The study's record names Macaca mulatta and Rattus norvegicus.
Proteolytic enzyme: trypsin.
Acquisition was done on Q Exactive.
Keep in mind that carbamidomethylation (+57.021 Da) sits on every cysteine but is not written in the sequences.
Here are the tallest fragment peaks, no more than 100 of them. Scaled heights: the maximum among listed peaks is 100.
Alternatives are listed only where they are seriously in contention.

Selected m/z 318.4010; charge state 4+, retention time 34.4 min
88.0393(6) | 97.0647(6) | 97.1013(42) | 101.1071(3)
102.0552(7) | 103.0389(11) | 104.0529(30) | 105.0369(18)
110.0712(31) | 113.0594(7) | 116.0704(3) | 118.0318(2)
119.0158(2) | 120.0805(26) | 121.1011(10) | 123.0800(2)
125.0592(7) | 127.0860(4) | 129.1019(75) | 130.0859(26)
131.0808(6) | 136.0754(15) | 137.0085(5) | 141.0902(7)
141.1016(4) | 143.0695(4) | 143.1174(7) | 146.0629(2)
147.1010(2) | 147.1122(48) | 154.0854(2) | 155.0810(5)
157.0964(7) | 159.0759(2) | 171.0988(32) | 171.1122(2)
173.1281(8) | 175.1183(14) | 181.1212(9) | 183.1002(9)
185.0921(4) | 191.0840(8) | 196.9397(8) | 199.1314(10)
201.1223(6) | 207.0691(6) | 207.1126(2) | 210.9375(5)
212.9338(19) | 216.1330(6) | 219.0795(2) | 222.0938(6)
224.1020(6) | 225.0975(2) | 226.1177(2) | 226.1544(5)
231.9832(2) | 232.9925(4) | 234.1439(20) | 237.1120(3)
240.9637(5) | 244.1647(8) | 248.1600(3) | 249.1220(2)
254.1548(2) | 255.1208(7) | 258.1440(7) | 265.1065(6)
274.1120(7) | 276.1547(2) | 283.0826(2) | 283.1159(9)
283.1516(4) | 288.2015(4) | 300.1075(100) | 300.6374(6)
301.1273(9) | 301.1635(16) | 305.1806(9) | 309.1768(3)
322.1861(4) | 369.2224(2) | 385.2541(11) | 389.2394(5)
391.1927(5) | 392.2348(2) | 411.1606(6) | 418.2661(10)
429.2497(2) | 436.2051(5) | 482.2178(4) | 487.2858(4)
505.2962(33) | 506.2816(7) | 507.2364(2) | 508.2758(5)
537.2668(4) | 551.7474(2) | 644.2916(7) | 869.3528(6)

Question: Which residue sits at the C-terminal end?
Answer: Lysine, i.e. K.

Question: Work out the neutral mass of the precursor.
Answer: In daltons, 1269.575, from (m/z − 1.00728) × 4.

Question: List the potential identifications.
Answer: APSAYHHASDSK 99%

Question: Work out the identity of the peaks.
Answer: 88.0393: immonium D, 101.1071: immonium K, 110.0712: immonium H, 129.1019: y1-H2O, 130.0859: y1-NH3, 136.0754: immonium Y, 141.1016: a2, 147.1122: y1, 216.1330: y2-H2O, 234.1439: y2, 436.2051: y4, 507.2364: y5, 551.7474: y10++, 644.2916: y6

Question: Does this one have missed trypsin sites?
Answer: No, none.